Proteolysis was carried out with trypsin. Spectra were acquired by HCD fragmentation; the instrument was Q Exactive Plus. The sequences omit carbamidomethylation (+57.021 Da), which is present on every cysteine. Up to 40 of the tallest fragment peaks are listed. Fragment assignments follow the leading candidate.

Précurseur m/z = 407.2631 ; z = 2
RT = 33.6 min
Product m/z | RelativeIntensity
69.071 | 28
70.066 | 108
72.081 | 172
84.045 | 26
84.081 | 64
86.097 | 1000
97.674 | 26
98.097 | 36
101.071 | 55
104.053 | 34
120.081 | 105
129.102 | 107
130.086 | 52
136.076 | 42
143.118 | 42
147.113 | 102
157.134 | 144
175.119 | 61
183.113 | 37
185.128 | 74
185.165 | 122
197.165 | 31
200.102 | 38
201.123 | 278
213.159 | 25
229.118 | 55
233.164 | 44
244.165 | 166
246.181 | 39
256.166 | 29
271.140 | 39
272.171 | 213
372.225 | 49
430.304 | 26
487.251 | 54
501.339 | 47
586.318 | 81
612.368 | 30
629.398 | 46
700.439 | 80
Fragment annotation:
147.113 y1 +K
246.181 y2 +V
430.304 y4 +AL
501.339 y5 +A
629.398 y6 +Q
700.439 y7 +A
185.128 b2 +IA
129.102 y1-H2O
130.086 y1-NH3
612.368 y6-NH3
157.134 a2
185.165 int LV-CO
200.102 int AQ
213.159 int LV
256.166 int AAL
271.140 int AQA
72.081 immonium V
84.045 immonium Q-NH3
84.081 immonium K-NH3
86.097 immonium L/I
101.071 immonium Q
Rank 1: IAQAALVK
ID confidence: very strong, 99%
Could also be: n/a
Modifications: none | Backbone bonds with an ion: 6 of 7 | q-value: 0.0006 | Measured neutral mass: 812.512 Da